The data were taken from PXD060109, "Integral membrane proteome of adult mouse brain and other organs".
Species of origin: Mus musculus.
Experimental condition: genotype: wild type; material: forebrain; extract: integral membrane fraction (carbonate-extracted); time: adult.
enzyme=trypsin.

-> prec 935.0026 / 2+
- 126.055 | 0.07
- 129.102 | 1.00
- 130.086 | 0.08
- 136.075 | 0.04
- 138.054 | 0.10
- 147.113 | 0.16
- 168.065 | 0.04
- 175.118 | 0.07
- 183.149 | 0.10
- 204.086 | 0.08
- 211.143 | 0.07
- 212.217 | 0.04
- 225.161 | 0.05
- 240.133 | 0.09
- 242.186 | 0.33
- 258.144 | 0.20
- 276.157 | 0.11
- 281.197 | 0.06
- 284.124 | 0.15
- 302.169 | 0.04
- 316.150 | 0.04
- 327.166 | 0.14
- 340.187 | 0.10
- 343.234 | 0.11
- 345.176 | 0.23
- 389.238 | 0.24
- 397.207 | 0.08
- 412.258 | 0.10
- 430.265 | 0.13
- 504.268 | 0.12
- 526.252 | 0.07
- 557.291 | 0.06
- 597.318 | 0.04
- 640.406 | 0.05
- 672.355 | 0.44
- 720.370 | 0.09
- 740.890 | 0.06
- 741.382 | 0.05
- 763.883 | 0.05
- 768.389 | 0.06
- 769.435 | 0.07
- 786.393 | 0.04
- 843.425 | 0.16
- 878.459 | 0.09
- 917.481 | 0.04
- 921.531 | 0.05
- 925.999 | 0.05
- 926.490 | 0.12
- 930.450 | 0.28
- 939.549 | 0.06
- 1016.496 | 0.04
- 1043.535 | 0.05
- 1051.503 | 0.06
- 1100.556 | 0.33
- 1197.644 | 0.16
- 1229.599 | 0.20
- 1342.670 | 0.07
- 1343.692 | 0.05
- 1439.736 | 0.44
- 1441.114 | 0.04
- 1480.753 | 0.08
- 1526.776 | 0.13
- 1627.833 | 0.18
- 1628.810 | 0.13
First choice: LKTSPIEGLSGNPADLEK
How sure: confident, 99%
Mods: none
Chemical formula: C81H137N21O29
Share of listed intensity explained: 78%
Backbone bonds with an ion: 16 of 17
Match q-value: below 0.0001
Taxon: Mus musculus
Neutral mass: 1867.991 Da
Order not fixed by the main ion series: P13-A14
Ions assigned:
m/z 147.113: y1
m/z 276.157: y2
m/z 389.238: y3
m/z 504.268: y4
m/z 672.355: y6
m/z 786.393: y7
m/z 843.425: y8
m/z 930.450: y9
m/z 1043.535: y10
m/z 1100.556: y11
m/z 1229.599: y12
m/z 1342.670: y13
m/z 1439.736: y14
m/z 720.370: y14(2+)
m/z 1526.776: y15
m/z 763.883: y15(2+)
m/z 878.459: y17(2+)
m/z 242.186: b2
m/z 343.234: b3
m/z 430.265: b4
m/z 640.406: b6
m/z 939.549: b9
m/z 1197.644: b12
m/z 1480.753: b15
m/z 740.890: b15(2+)
m/z 129.102: y1-18
m/z 130.086: y1-17
m/z 258.144: y2-18
m/z 557.291: y5-18
m/z 768.389: y7-18
m/z 225.161: b2-17
m/z 412.258: b4-18
m/z 921.531: b9-18
m/z 925.999: parent-18(2+)
m/z 926.490: parent-17(2+)
m/z 183.149: internal-PI-28
m/z 211.143: internal-PI
m/z 284.124: internal-PAD
m/z 340.187: internal-PIE
m/z 397.207: internal-PIEG
m/z 526.252: internal-PADLE